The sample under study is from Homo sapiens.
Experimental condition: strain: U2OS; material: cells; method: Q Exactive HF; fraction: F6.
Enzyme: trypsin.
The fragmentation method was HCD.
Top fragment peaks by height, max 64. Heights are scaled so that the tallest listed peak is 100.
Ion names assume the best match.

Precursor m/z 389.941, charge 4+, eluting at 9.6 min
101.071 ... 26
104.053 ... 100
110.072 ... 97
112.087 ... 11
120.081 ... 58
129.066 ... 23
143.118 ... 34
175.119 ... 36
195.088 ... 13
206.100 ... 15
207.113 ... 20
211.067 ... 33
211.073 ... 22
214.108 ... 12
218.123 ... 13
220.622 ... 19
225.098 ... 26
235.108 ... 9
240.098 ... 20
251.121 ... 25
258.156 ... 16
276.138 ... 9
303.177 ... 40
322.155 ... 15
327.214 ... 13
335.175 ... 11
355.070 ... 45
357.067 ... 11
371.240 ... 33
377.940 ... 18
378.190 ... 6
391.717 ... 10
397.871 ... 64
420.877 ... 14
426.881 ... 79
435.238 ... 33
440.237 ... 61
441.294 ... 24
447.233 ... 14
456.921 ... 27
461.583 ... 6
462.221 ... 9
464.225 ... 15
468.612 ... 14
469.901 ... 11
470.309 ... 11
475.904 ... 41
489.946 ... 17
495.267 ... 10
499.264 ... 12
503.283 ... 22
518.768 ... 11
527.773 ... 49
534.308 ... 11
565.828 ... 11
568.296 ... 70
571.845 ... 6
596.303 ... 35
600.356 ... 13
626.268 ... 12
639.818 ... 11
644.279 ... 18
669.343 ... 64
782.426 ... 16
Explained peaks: 175.12 y1, 303.18 y2, 440.24 y3, 220.62 y3(2+), 568.30 y4, 669.34 y5, 335.18 y5(2+), 782.43 y6, 391.72 y6(2+), 499.26 y8(2+), 527.77 y9(2+), 596.30 y10(2+), 397.87 y10(3+), 639.82 y11(2+), 426.88 y11(3+), 475.90 y12(3+), 276.14 y4-17(2+), 447.23 y7-17(2+), 518.77 y9-18(2+), 251.12 a2, 195.09 int HG, 207.11 int FS-28, 225.10 int SH, 235.11 int FS, 101.07 Imm-Q, 104.05 Imm-M, 110.07 Imm-H, 112.09 Imm-R-17, 120.08 Imm-F
Rank 1: MFSHGSQLTQHQR [near certain, 99%]
Monoisotopic mass: 1555.7314 Da | Backbone bonds with an ion: 11 of 12 | Taxon: Homo sapiens | Precursor neutral mass: 1555.735 Da | Order not fixed by the main ion series: S6-Q7